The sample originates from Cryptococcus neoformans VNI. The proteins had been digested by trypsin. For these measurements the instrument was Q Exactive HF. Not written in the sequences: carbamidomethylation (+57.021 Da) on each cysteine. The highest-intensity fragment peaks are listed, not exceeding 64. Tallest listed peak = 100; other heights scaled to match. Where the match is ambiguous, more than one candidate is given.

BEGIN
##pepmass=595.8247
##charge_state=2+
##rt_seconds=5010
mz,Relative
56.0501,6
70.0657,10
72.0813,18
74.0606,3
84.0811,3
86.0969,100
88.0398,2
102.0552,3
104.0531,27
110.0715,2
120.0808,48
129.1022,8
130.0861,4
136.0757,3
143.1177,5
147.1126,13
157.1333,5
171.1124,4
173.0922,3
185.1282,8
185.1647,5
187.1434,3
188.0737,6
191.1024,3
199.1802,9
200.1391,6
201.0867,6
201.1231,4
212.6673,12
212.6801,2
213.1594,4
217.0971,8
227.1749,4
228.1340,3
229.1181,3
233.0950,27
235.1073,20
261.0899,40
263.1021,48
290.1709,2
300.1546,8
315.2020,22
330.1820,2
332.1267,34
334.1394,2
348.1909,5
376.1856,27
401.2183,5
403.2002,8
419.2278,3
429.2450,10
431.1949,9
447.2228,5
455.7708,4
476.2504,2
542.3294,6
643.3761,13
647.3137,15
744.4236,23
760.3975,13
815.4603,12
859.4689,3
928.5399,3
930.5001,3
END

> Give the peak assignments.
- y1 +K, 147.1126
- y3 +PA, 315.2020
- y4 +N, 429.2450
- y5 +L, 542.3294
- y6 +T, 643.3761
- y7 +T, 744.4236
- y8 +A, 815.4603
- y9 +L, 928.5399
- b2 +FD, 263.1021
- b3 +L, 376.1856
- b4 +A, 447.2228
- y1-H2O, 129.1022
- y1-NH3, 130.0861
- y2-H2O, 200.1391
- y2-NH3, 201.1231
- y9-H2O 2+, 455.7708
- a2, 235.1073
- a3, 348.1909
- a4, 419.2278
- int. LA-CO, 157.1333
- int. AT, 173.0922
- int. LA, 185.1282
- int. LN, 228.1340
- int. DL, 229.1181
- int. DLA, 300.1546
- imm P, 70.0657
- imm T, 74.0606
- imm K-NH3, 84.0811
- imm L/I, 86.0969
- imm D, 88.0398
- imm F, 120.0808

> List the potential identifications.
FDLATTLNPAK
Probability correct: 0.99
Alternatives: none close

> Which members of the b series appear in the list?
b2, b3 and b4.